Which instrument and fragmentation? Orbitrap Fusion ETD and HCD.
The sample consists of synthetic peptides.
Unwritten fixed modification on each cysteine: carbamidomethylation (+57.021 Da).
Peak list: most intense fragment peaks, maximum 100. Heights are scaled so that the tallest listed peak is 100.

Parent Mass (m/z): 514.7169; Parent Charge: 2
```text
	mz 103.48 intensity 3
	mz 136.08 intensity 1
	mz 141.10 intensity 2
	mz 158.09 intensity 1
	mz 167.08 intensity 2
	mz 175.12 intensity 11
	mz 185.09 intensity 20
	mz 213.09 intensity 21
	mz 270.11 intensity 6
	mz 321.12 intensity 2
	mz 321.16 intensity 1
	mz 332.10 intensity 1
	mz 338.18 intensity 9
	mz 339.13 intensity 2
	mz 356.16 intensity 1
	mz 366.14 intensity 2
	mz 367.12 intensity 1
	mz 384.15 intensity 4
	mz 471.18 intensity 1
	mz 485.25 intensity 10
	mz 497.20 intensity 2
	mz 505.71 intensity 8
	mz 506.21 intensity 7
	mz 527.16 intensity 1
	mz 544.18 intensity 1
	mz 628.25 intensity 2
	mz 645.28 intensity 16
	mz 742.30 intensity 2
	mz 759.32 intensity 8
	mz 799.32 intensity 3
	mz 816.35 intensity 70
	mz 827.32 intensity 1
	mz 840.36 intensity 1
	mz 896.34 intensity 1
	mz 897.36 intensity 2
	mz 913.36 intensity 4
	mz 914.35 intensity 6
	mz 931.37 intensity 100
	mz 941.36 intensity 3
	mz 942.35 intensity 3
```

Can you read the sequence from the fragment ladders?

The precursor is at m/z 514.7169, its charge is 2+, and its neutral mass is 1027.419 Da.

y series, read from the C-terminus, starting from water plus a proton (19.018):
y1 175.12: +156.10 = R
y2 338.18: +163.06 = Y
y3 485.25: +147.07 = F
y4 645.28: +160.03 = C(+57.02)
y5 759.32: +114.04 = N
y6 816.35: +57.03 = G
y7 931.37: +115.02 = D
Delta (MH+ - last y): 97.06 = P

With a proton (1.007) as the starting point, the b ladder from the N-terminus reads:
b2 213.09: +212.08 = a gap that may be D + P (this step gives no order)
b3 270.11: +57.02 = G
b4 384.15: +114.04 = N
b5 544.18: +160.03 = C(+57.02)
Remainder from the last b ion to MH+ minus water: 466.24 = an unread stretch

The matched peptide reads PDGNCFYR and has a calculated mass of 1027.418 Da.

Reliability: confident
Fragment ions: 136.08 [immonium Y]; 158.09 [y1-NH3]; 175.12 [y1]; 185.09 [a2]; 213.09 [b2]; 270.11 [b3]; 321.16 [y2-NH3]; 332.10 [internal-GNC]; 338.18 [y2]; 356.16 [a4]; 366.14 [b4-H2O]; 367.12 [b4-NH3]; 384.15 [b4]; 485.25 [y3]; 505.71 [precursor-H2O 2+]; 506.21 [precursor-NH3 2+]; 527.16 [b5-NH3]; 544.18 [b5]; 628.25 [y4-NH3]; 645.28 [y4]; 742.30 [y5-NH3]; 759.32 [y5]; 799.32 [y6-NH3]; 816.35 [y6]; 913.36 [y7-H2O]; 914.35 [y7-NH3]; 931.37 [y7]